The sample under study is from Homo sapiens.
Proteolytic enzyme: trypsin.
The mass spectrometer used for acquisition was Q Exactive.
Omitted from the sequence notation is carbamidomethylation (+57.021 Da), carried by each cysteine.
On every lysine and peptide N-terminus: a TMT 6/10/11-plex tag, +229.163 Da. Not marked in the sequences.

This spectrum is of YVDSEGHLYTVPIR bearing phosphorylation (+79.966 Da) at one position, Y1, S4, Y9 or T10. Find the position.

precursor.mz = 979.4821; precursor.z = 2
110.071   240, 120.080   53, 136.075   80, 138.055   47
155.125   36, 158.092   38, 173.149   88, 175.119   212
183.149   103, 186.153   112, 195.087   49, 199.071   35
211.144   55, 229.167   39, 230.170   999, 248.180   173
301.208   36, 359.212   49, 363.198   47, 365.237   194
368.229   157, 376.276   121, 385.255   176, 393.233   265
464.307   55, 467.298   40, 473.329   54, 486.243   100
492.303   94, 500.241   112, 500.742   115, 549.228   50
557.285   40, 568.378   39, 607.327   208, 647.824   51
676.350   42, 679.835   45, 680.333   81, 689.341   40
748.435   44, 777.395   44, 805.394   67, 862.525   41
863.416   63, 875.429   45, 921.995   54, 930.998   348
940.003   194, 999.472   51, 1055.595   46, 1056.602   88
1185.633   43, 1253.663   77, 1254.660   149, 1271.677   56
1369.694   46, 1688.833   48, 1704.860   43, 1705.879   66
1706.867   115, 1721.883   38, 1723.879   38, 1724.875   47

The site turns out to be S4: YVDS(+79.97)EGHLYTVPIR. The fragment evidence, b1+ at 393.233, b2+ at 492.303 and b3+ at 607.327, agrees with S4 but not with Y1. S4 fits b7++ at 549.228, y6+ at 748.435 and y9+ at 1055.595; the alternative, Y9, fails to. The signal assigned to b7++ at 549.228, y6+ at 748.435 and y9+ at 1055.595 is compatible with S4 and not with T10.

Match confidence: 99%
Fragment assignments:
imm H: 110.07
imm Y: 136.08
y1-NH3+: 158.09
y1+: 175.12
tag ion: 230.17
a1+: 365.24
y3-NH3+: 368.23
y3+: 385.26
b1+: 393.23
a2+: 464.31
y4-NH3+: 467.30
b2+: 492.30
b7-H3PO4++: 500.24
b7-H3PO4++ isotope: 500.74
b7++: 549.23
b3+: 607.33
b4-H3PO4+: 676.35
y6+: 748.44
b5-H3PO4+: 805.39
b7-H3PO4+: 999.47
y9+: 1055.60
y11-H3PO4+: 1253.66